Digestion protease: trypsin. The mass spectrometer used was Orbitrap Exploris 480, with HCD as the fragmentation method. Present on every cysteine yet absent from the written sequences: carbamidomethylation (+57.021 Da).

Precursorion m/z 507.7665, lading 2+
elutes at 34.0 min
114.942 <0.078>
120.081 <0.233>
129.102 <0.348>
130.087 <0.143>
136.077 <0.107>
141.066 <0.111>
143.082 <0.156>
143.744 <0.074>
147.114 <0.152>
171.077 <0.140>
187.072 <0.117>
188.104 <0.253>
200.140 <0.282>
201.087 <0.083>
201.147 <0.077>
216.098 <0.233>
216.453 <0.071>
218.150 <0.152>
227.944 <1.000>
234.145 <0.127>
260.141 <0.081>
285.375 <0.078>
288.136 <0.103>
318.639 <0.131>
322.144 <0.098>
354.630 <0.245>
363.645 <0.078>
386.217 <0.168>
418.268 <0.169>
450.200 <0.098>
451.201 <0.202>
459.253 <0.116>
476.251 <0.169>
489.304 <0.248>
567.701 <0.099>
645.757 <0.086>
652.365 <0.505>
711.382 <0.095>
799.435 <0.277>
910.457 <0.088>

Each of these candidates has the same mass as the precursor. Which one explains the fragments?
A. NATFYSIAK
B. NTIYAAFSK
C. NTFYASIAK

C.

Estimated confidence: 0.99
Matched peaks:
mz,ion
147.114,y1
218.150,y2
418.268,y4
489.304,y5
652.365,y6
799.435,y7
216.098,b2
129.102,y1-H2O
130.087,y1-NH3
200.140,y2-H2O
188.104,a2
120.081,imm F
136.077,imm Y